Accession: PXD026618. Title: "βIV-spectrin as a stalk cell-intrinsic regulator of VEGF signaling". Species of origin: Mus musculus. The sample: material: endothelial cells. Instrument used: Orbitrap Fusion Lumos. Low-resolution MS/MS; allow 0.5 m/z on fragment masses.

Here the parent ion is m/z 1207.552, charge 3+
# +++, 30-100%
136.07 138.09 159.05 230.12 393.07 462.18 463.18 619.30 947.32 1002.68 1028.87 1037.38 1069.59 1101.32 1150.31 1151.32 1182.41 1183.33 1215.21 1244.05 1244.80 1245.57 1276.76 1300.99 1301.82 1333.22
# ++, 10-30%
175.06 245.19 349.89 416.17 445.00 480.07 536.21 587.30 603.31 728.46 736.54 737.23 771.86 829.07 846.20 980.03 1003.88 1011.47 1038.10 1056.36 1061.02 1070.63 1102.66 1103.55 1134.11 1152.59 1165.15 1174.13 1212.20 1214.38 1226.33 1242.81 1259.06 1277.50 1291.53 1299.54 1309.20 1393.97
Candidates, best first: no peptide assigned